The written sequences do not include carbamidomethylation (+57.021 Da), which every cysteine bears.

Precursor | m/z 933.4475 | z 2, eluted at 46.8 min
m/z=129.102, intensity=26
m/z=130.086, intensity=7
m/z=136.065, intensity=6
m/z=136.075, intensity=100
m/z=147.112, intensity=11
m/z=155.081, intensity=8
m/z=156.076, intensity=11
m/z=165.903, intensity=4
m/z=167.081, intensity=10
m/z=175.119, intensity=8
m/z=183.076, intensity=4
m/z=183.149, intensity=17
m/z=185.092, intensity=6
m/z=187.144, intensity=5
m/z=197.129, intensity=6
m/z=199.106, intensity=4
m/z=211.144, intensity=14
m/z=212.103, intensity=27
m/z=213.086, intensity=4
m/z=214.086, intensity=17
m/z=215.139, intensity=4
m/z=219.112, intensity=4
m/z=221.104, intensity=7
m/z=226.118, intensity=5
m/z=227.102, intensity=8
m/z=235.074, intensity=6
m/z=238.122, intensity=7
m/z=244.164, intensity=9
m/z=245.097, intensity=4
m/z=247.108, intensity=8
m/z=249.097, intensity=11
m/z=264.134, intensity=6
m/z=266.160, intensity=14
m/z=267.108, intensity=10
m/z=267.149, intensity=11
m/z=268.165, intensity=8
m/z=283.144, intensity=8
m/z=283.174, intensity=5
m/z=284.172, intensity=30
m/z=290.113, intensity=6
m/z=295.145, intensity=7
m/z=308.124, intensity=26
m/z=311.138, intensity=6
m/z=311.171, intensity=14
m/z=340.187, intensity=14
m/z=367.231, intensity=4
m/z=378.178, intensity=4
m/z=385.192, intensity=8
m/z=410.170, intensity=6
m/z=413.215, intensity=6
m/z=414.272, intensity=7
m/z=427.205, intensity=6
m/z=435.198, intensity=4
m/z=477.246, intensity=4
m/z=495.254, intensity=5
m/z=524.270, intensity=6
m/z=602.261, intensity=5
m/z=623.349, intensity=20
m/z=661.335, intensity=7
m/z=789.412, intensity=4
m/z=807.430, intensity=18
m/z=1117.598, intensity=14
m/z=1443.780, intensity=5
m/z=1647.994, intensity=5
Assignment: SGYFFM[Oxidation]PNVPSPIEHK
Probability correct: 99%
PTMs: oxidation on M6; Elemental formula: C87H124N20O24S; Calculated mass: 1864.8818 Da; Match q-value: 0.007; Precursor neutral mass: 1864.880 Da; Residues whose order the peaks leave open: S1-Y3, P7-V9, P10-S11, P12-I13
Fragment matches: 147.112 y1 | 284.172 y2 | 413.215 y3 | 623.349 y5 | 807.430 y7 | 1117.598 y10 | 308.124 b3 | 602.261 b5 | 129.102 y1-H2O | 130.086 y1-NH3 | 266.160 y2-H2O | 290.113 b3-H2O | 311.171 int(PNV) | 340.187 int(PIE) | 477.246 int(PIEH) | 495.254 int(PNVPS) | 524.270 int(PSPIE) | 136.075 immonium Y

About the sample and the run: Proteins were cut into peptides with trypsin. Fragmentation technique: HCD.